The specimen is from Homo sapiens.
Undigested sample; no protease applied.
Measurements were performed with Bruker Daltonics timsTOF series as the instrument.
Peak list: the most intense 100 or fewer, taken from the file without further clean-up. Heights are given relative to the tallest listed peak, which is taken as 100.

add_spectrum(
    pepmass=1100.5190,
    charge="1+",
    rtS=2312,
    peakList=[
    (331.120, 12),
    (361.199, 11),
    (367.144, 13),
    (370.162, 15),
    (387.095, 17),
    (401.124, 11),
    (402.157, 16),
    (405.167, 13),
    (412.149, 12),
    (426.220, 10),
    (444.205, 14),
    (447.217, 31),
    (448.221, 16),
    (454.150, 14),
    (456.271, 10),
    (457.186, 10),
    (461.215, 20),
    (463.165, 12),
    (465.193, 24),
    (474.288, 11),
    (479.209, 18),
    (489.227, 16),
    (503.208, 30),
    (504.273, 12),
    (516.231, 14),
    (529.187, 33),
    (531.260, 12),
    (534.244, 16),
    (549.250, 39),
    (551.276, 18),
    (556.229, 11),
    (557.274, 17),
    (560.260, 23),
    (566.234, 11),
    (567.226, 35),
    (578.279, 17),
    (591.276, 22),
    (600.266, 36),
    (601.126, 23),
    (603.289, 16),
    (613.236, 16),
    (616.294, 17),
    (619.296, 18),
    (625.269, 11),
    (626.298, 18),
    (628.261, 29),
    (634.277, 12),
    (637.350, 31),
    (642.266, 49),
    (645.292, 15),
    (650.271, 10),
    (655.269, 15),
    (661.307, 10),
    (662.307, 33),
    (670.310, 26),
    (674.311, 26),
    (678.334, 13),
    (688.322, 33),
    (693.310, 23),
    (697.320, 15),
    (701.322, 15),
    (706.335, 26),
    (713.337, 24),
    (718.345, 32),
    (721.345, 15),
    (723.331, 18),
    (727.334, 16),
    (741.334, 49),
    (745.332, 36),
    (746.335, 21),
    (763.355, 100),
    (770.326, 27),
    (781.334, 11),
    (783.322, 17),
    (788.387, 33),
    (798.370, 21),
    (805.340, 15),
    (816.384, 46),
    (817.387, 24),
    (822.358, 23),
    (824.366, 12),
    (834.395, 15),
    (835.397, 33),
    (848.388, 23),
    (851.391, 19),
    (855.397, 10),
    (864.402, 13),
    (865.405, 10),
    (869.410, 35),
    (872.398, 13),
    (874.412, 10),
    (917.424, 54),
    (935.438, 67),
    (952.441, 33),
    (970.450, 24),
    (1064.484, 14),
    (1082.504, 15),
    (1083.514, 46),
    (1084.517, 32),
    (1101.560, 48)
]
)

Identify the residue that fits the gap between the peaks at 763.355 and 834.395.
That is a gap of 71.040, so it matches alanine (A) (residue mass 71.037).

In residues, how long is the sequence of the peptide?
It contains 10 residues.

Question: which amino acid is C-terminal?
That is phenylalanine (F).

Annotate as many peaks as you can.
331.12 DSQ internal, 444.21 LDSQ internal, 447.22 b4, 448.22 b4 isotope, 516.23 b5-H2O, 534.24 b5, 549.25 y5-H2O, 645.29 b6-NH3, 662.31 b6, 745.33 b7-H2O, 746.34 b7-H2O isotope, 763.36 b7, 816.38 b8-H2O, 817.39 b8-H2O isotope, 834.40 b8, 864.40 y8-H2O, 865.41 y8-H2O isotope, 917.42 b9-H2O, 935.44 b9, 1082.50 prec-H2O

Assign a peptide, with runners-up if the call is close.
AFLDSQTATF
Confidence: 99%

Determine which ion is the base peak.
The peak at m/z 763.355 is the ion b7, which here means the first 7 residues (AFLDSQT), charge 1+.

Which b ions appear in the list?
b4, b5, b6, b7, b8 and b9.

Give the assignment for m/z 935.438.
Assignment for m/z 935.438: b9, i.e. the first 9 residues (AFLDSQTAT), charge 1+.

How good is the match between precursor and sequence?
That is an error of -6.2 ppm, since the calculated m/z is 1100.5259.